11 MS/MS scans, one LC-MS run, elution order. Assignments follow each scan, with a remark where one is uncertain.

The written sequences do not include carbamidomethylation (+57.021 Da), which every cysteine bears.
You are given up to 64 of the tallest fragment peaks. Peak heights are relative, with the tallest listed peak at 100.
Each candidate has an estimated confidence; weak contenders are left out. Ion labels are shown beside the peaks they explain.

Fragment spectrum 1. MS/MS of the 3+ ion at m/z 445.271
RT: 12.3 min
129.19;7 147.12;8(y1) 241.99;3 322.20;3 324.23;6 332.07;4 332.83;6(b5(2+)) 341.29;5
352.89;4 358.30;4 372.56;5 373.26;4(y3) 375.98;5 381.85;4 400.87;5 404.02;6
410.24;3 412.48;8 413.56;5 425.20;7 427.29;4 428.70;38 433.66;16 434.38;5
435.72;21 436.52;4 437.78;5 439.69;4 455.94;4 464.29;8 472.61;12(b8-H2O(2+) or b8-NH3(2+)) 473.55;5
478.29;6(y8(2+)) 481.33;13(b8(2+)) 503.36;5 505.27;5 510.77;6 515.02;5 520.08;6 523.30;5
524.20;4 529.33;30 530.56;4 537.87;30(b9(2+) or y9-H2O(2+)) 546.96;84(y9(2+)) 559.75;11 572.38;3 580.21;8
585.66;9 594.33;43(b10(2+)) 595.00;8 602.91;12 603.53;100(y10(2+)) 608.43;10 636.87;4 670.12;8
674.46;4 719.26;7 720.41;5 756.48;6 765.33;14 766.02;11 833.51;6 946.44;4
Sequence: KLHREPAEIIK [0.99]
Molecular formula: C60H104N18O16
Matched intensity: 43%
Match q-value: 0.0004
Organism: Trichococcus patagoniensis
Residues the ladder does not order: R4-E5, P6-E8

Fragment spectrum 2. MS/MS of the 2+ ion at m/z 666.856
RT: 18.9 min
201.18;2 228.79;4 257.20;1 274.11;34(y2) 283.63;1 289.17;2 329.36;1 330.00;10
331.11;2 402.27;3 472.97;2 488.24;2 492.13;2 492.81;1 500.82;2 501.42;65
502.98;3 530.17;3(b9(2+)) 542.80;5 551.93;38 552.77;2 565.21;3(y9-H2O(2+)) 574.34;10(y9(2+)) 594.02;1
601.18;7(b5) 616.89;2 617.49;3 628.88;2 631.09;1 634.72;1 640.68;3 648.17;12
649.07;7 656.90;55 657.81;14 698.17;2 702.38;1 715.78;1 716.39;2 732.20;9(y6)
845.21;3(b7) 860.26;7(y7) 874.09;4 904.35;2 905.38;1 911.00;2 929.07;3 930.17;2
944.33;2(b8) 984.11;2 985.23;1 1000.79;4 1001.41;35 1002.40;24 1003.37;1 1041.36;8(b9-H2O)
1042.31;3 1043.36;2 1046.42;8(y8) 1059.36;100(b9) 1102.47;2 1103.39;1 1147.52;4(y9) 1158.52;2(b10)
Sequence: GKTWKDEVDVR [0.99]
Molecular formula: C58H93N17O19
Matched intensity: 37%
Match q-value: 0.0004
Organism: Trichococcus patagoniensis
Residues the ladder does not order: G1-K2, D6-E7

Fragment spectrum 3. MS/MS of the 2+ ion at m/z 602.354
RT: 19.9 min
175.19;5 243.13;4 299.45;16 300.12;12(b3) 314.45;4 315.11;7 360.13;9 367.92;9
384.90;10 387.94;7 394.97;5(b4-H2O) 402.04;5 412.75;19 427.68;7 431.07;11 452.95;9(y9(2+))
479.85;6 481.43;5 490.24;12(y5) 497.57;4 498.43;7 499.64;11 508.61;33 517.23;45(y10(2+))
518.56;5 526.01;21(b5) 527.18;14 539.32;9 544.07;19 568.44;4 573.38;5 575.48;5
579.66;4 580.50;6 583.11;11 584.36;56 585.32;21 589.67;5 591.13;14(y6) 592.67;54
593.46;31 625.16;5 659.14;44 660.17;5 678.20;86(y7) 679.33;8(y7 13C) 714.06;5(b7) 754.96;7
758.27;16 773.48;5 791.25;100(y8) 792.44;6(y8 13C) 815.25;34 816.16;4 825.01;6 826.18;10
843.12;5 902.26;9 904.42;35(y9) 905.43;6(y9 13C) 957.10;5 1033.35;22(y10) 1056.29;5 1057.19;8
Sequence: GIEIISTGGTKK [0.99]
Molecular formula: C52H94N14O18
Matched intensity: 40%
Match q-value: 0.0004
Organism: Trichococcus patagoniensis
Residues the ladder does not order: G1-I2, G8-K12

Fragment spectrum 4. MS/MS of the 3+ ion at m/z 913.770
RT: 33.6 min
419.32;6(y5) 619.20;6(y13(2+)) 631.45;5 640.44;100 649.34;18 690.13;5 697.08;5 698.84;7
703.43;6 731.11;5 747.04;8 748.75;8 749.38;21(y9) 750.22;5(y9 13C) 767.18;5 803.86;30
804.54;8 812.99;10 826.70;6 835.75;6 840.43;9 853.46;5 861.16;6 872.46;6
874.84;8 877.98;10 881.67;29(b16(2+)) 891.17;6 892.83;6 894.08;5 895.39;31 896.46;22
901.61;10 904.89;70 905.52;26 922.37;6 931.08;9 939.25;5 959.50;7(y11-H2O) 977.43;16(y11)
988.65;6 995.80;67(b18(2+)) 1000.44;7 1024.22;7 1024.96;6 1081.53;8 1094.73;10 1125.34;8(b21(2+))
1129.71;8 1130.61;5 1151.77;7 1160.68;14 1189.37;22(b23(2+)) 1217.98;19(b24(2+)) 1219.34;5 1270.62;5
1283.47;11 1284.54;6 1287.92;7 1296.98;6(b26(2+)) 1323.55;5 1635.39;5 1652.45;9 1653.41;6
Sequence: LADCSSKNPAESELFIVEGDSAGGSAK [0.90]
Molecular formula: C114H183N31O45S
Matched intensity: 26%
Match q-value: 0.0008
Organism: Trichococcus patagoniensis
Residues the ladder does not order: L1-L14, F15-I16, V17-E18, G19-S21, S25-A26

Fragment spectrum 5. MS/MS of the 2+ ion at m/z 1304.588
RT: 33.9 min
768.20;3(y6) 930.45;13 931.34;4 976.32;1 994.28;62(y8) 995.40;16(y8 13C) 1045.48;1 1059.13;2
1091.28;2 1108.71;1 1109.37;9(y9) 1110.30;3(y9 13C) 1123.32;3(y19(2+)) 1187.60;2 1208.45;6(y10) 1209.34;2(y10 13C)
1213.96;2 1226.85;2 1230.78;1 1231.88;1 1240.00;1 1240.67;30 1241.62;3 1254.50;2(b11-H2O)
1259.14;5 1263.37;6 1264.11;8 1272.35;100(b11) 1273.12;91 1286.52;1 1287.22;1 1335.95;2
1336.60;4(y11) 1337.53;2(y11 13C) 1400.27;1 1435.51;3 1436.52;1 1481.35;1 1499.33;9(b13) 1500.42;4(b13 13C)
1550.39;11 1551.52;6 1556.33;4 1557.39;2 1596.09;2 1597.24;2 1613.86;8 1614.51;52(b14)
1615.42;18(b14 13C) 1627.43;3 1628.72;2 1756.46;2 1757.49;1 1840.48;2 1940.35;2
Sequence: M[Oxidation]SEQACEEAGYKVDPEVSM[Oxidation]IFR [0.99]
Molecular formula: C109H170N28O40S3
Matched intensity: 56%
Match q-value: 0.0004
Organism: Trichococcus patagoniensis
Residues the ladder does not order: M1-E3, Q4-Y11, P15-E16, V17-R22

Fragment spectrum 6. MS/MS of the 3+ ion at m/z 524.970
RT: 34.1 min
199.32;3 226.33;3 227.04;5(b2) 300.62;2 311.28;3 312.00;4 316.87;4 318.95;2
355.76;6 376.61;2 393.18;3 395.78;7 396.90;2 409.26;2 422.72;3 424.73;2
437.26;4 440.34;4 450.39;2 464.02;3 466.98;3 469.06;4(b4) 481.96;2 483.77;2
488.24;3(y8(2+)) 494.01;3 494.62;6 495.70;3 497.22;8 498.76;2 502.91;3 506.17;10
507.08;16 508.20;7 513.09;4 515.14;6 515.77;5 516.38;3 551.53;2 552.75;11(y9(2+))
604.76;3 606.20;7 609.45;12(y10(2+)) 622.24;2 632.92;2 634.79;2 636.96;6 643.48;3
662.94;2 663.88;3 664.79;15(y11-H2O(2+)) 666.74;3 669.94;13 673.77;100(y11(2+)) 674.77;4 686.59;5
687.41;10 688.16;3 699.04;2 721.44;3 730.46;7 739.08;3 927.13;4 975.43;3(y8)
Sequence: LLELETLDEKTIR [0.99]
Molecular formula: C69H121N17O24
Matched intensity: 40%
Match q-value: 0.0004
Organism: Trichococcus patagoniensis
Residues the ladder does not order: T6-R13

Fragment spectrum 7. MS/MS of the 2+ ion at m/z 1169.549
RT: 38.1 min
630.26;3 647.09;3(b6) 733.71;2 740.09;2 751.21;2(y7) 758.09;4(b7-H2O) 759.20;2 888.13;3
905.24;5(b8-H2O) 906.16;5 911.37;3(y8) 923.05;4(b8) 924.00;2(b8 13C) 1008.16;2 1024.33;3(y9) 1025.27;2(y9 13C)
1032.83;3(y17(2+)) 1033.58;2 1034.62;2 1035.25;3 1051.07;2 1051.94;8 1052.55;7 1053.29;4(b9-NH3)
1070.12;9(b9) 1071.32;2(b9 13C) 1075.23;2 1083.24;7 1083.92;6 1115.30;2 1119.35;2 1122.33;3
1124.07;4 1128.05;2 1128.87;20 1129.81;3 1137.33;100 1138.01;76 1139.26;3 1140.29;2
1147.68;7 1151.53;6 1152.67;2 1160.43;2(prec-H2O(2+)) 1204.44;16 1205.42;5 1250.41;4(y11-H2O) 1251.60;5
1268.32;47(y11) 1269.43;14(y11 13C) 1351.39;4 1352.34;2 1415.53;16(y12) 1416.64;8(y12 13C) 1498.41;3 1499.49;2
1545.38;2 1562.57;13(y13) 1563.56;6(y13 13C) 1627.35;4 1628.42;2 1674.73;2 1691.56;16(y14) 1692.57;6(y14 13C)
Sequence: TATCNVEFFPM[Oxidation]LCGSAFKNK [0.99]
Molecular formula: C102H156N26O31S3
Matched intensity: 35%
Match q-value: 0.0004
Organism: Trichococcus patagoniensis
Residues the ladder does not order: T1-T3, C4-V6, P10-M11, G14-K20

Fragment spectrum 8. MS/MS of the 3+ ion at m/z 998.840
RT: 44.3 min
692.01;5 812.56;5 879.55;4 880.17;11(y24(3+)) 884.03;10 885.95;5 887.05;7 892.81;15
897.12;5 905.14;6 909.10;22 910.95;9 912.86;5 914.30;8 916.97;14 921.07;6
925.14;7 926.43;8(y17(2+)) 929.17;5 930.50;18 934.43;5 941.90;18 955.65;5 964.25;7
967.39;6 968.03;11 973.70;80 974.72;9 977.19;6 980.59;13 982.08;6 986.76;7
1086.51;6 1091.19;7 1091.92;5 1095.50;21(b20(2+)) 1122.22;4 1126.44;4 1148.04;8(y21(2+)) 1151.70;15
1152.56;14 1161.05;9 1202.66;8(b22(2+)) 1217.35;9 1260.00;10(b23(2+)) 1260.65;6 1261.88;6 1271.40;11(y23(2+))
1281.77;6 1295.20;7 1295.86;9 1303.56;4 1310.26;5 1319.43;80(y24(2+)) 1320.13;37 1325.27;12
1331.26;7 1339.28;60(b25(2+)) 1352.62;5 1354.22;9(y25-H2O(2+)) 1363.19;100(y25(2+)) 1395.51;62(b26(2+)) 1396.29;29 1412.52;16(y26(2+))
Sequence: GLVSPDMLTNDIQMKKAM[Oxidation]SIITDSAIEG [0.80]; GLVSPDMLTNDIQM[Oxidation]KKAMSIITDSAIEG [0.20]
Organism: Trichococcus patagoniensis

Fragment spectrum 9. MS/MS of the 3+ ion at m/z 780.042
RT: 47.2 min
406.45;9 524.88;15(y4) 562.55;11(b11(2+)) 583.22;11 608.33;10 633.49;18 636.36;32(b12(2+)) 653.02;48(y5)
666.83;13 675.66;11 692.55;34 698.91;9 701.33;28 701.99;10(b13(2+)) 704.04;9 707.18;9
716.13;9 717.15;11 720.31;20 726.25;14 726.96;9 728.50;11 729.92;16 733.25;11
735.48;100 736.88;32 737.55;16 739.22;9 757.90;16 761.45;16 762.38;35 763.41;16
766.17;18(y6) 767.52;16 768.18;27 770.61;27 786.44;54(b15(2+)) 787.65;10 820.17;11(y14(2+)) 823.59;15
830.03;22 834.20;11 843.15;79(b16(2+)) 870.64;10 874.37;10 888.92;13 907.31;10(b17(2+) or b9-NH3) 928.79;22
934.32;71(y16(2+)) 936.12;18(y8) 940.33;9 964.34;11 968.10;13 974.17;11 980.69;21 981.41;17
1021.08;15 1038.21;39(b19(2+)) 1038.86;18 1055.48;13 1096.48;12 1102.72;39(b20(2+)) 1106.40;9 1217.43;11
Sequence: QVGSVEVPQEAFMAVLKM[Oxidation]DED [0.90]
Molecular formula: C100H160N24O36S2
Matched intensity: 35%
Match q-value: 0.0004
Organism: Trichococcus patagoniensis
Residues the ladder does not order: Q1-V5, E6-V7, P8-A11, A14-V15, M18-D19

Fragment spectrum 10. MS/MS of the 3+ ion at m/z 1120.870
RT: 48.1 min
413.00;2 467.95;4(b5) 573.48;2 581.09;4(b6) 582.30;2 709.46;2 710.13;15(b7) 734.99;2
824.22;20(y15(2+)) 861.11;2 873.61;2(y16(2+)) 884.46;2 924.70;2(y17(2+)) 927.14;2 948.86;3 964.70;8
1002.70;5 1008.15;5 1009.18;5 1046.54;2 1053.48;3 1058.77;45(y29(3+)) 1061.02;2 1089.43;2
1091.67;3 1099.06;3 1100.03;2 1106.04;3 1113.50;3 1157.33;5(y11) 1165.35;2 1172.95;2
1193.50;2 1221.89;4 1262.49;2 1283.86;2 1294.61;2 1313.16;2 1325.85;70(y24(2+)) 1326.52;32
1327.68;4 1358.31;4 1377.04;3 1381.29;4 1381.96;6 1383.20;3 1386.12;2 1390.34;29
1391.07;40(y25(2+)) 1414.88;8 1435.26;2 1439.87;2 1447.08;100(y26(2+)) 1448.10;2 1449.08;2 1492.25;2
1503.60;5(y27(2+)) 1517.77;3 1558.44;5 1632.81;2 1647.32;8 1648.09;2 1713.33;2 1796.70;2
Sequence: ADPAILEPM[Oxidation]M[Oxidation]AVEITVPDDYLGDVMGHVSSR [0.90]
Molecular formula: C144H230N36O50S3
Matched intensity: 60%
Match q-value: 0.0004
Organism: Trichococcus patagoniensis
Residues the ladder does not order: A1-D2, P3-A4, P8-I14, P17-Y20, L21-R31

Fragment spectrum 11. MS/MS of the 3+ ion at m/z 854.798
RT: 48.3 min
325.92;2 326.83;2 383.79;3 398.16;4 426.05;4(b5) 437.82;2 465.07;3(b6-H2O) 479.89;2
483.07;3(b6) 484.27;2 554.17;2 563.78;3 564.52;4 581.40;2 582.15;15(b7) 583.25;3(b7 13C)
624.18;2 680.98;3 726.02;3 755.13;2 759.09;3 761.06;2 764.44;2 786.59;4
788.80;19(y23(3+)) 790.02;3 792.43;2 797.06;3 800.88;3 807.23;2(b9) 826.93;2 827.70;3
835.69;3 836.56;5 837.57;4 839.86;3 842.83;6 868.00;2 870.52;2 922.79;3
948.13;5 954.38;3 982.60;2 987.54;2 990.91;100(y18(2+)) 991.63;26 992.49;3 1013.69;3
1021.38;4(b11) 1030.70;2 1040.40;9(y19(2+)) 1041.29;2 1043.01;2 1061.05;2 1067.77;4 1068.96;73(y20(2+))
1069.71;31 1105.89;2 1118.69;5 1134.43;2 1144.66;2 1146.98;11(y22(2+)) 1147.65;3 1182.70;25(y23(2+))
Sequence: VVAGVGVPQITAIYDAASVAREYGR [0.90]
Molecular formula: C114H184N32O35
Matched intensity: 59%
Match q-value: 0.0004
Organism: Trichococcus patagoniensis
Residues the ladder does not order: G4-V5, P8-Q9, I10-T11, A12-R25

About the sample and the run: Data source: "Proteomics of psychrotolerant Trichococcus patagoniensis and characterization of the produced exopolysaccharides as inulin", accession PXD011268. The material is from Trichococcus patagoniensis. The sample: strain: DSM 18806T; material: cells; treatment: growth at 0 °C; extract: French press lysate, in-gel tryptic digest; fraction: gel slice b. The protease used was trypsin. Mass spectrometer: LTQ Orbitrap. Fragmentation method: CID. Fragment tolerance: 0.5 m/z.